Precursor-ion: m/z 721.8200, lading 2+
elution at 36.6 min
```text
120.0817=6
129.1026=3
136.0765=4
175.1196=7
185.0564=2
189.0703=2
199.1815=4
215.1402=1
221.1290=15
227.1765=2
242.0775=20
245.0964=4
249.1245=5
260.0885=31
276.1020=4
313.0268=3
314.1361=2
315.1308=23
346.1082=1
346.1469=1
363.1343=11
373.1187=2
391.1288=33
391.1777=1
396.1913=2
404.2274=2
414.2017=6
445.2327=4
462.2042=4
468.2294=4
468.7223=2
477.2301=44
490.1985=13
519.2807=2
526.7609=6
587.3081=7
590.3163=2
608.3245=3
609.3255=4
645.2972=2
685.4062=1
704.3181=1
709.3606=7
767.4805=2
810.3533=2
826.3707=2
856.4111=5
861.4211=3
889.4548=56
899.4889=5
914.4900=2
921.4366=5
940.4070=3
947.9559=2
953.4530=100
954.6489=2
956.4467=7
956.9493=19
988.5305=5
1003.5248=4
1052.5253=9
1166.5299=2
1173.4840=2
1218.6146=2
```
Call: DSGMVPM[+15.9949]TGFTQR, high, 90%
Mods: oxidation on M7 | Error: -5.2 ppm | Cleavages seen: 8 of 12 | Protein's organism: Homo sapiens | Residues the ladder does not order: D1-G3, G9-F10, T11-Q12
Ion assignments: 175.1196 [y1]; 404.2274 [y3]; 608.3245 [y5]; 709.3606 [y6]; 856.4111 [y7]; 953.4530 [y8]; 477.2301 [y8^2]; 1052.5253 [y9]; 526.7609 [y9^2]; 260.0885 [b3]; 391.1288 [b4]; 490.1985 [b5]; 889.4548 [y8-CH4SO]; 445.2327 [y8-CH4SO^2]; 468.2294 [y8-H2O^2]; 468.7223 [y8-NH3^2]; 988.5305 [y9-CH4SO]; 1166.5299 [y10-NH3]; 185.0564 [b2-H2O]; 242.0775 [b3-H2O]; 373.1187 [b4-H2O]; 363.1343 [a4]; 462.2042 [a5]; 189.0703 [int(GM)]; 221.1290 [int(FT-CO)]; 245.0964 [int(PM[+15.9949])]; 249.1245 [int(FT)]; 276.1020 [int(SGM)]; 346.1469 [int(PM[+15.9949]T)]; 120.0817 [immonium F]

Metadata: The sample was obtained from Homo sapiens. The peptides result from digestion with trypsin. Dissociation method: HCD.